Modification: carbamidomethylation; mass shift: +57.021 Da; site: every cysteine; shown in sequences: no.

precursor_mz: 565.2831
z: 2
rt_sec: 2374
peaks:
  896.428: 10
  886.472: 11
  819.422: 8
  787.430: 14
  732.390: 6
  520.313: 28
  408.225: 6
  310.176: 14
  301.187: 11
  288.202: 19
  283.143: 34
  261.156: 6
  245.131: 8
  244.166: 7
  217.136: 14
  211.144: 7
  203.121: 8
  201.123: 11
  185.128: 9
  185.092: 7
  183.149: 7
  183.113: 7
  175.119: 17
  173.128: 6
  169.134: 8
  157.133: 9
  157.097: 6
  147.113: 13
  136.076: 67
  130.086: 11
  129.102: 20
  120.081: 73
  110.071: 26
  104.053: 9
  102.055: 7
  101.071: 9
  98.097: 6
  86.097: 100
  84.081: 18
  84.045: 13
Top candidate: FYSPDPLYK
Probability correct: 0.99
Molecular formula: C56H76N10O15
Intensity explained: 63%
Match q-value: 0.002
Precursor neutral mass: 1128.552 Da
Termini: one end was not made by the enzyme
Labelled peaks: y1+ = 147.113 | y2+ = 310.176 | y4+ = 520.313 | y6+ = 732.390 | y7+ = 819.422 | y1-H2O+ = 129.102 | y1-NH3+ = 130.086 | a2+ = 283.143 | internal-SP-CO = 157.097 | internal-PL-CO = 183.149 | internal-SP = 185.092 | internal-PL = 211.144 | imm(K-NH3) = 84.081 | imm(L/I) = 86.097 | imm(F) = 120.081 | imm(Y) = 136.076

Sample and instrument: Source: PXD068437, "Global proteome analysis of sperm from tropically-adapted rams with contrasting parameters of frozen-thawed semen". The material is from Ovis aries. Conditions of this sample: strain: hair sheep. Cleaved with trypsin. MS instrument: Q Exactive Plus.